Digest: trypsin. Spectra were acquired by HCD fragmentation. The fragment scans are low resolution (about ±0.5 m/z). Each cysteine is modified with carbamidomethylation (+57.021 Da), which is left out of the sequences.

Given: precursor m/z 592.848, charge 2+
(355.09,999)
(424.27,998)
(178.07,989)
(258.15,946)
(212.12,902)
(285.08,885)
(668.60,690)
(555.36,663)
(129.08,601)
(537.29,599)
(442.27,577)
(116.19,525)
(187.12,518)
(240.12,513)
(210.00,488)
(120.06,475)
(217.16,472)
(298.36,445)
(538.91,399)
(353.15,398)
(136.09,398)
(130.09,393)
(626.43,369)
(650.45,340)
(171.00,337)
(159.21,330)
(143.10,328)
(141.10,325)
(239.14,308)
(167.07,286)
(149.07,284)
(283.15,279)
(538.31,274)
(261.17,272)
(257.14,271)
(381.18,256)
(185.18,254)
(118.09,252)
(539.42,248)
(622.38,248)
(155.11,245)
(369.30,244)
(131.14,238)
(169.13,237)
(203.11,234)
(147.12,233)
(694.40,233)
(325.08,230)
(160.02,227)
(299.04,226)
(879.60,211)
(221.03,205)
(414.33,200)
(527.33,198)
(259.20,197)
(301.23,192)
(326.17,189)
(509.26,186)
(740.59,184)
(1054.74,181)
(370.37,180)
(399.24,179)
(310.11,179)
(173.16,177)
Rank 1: EQLALIAGTAVV
Reliability: 0.99
Close rivals: none close
Modifications: none
Chemical formula: C53H93N13O17
Calculated mass: 1183.6812 Da
Intensity explained: 26%
Order taken from the database: E1-Q2, L3-A4, I6-A10
Marked peaks: [(118.09, "y1"), (217.16, "y2"), (258.15, "b2"), (442.27, "b4"), (555.36, "b5"), (240.12, "b2-H2O"), (353.15, "b3-H2O"), (424.27, "b4-H2O"), (537.29, "b5-H2O"), (650.45, "b6-H2O"), (879.60, "b9-H2O"), (414.33, "a4"), (527.33, "a5")]